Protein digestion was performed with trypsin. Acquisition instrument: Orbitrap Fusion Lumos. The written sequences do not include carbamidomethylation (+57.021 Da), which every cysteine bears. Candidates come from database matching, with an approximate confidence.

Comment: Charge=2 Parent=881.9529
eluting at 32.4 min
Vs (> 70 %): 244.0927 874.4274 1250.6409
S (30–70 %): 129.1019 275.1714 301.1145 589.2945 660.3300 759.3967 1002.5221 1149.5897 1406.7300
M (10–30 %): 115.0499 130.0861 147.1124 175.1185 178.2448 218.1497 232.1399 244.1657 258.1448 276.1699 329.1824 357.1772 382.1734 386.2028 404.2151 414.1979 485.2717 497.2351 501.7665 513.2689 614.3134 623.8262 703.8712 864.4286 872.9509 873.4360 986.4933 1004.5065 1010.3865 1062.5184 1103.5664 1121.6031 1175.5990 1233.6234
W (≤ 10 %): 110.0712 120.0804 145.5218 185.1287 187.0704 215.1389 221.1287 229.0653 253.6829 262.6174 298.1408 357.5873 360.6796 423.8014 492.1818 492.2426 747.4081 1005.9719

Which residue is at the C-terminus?
Lysine, symbol K.

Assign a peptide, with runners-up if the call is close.
GGEIGVTFKDVAGQEGAK (0.99)

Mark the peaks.
115.05: b2
120.08: F immonium
129.10: y1-H2O
130.09: y1-NH3
147.11: y1
187.07: GE internal
218.15: y2
244.09: b3
258.14: y3-NH3
275.17: y3
276.17: FK internal
329.18: a4
357.18: b4
386.20: y4-H2O
404.22: y4
414.20: b5
485.27: a6
492.24: TFKD internal
501.77: y10^2+
513.27: b6
589.29: y6
614.31: b7
660.33: y7
703.87: y14^2+
759.40: y8
872.95: p-H2O^2+
873.44: p-NH3^2+
874.43: y9
986.49: b10-H2O
1002.52: y10
1004.51: b10
1103.57: b11
1149.59: y11
1233.62: y12-NH3
1250.64: y12
1406.73: y14

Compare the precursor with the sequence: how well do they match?
The error is +0.9 ppm, given a calculated m/z of 881.9521.

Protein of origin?
ATP-dependent zinc metalloprotease FtsH (ftsH, A0A2G9IGA4), residues 185 to 202.